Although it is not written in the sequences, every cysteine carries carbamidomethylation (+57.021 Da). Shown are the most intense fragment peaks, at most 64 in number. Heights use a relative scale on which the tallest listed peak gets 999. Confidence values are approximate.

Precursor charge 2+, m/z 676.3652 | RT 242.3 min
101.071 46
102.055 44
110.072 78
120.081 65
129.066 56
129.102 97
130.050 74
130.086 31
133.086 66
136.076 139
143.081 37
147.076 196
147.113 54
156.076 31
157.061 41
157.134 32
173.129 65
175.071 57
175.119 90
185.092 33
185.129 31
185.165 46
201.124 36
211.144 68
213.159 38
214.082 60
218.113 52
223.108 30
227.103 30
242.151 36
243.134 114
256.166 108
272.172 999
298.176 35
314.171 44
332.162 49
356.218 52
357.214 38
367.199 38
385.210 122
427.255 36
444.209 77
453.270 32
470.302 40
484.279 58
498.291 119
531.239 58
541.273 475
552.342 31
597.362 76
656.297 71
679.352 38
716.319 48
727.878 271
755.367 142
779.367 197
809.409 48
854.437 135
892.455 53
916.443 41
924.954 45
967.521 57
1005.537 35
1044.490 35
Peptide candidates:
  AALQ(+0.98)LVVDPGDPR [almost certain]
Mods: deamidation on Q4; Elemental formula: C59H98N16O20; Mass error: +1.1 ppm; Intensity explained: 52%; Backbone bonds with an ion: 9 of 12; From protein: Serine/threonine-protein kinase PAK 4 (PAK4, O96013); Location: 306-318; Species: Homo sapiens; Stretches of unproven order: P9-D11
Peaks accounted for: 143.081: b2; 157.134: internal-AL-CO; 175.119: y1; 185.129: internal-AL; 185.165: internal-LV-CO; 213.159: internal-LV; 243.134: internal-LQ(+0.98); 256.166: b3; 272.172: y2; 314.171: internal-ALQ(+0.98); 356.218: internal-LQ(+0.98)L; 357.214: a4; 367.199: b4-H2O; 385.210: b4; 427.255: internal-ALQ(+0.98)L; 498.291: b5; 541.273: y5; 597.362: b6; 656.297: y6; 755.367: y7; 854.437: y8; 967.521: y9

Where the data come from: Sample origin: Homo sapiens. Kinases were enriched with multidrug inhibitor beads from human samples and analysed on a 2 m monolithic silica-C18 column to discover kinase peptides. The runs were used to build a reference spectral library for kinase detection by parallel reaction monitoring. The sample: extract: multidrug inhibitor bead kinase enrichment; method: 2 m monolithic silica-C18 column, Q Exactive. Enzymatic digestion was performed using trypsin. The experiment used HCD for fragmentation.